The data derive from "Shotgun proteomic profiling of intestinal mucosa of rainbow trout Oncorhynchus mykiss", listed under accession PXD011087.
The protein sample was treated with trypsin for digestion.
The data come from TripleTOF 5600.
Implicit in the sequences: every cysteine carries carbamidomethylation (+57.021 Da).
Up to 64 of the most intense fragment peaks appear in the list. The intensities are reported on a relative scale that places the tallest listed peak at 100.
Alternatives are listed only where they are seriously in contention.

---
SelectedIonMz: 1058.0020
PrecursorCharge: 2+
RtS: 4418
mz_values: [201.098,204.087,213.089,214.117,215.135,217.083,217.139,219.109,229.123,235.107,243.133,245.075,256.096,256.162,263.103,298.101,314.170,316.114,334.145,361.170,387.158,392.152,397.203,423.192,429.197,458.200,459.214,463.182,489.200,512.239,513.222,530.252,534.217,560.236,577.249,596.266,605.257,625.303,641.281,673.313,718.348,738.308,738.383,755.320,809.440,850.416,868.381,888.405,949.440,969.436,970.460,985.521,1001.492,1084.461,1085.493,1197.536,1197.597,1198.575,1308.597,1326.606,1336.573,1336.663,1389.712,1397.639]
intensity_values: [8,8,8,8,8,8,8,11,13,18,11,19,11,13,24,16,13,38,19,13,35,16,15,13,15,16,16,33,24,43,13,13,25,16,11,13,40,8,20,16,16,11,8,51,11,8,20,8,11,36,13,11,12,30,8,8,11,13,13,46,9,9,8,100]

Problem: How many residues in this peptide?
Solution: The peptide has 19 residues.

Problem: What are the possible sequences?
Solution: AAFDEAIAELDTLNEDSYK
Conf.: 90%

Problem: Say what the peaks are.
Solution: 298.10 DEA-H2O internal; 314.17 EAI internal; 316.11 DEA internal; 397.20 y3+; 429.20 DEAI internal; 463.18 AFDE internal; 512.24 y4+; 534.22 b5+; 605.26 b6+; 641.28 y5+; 718.35 b7+; 738.31 y6-NH3+; 755.32 y6+; 969.44 y8+; 1084.46 y9+; 1308.60 y11-H2O+; 1326.61 y11+; 1397.64 y12+

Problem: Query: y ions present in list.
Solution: y3, y4, y5, y6, y8, y9, y11 and y12.

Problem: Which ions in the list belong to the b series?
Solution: b5, b6 and b7.

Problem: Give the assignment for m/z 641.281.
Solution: That's y5+ at m/z 641.281, in other words the last 5 residues (EDSYK), charge 1+.

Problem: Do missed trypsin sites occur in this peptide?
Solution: No missed sites.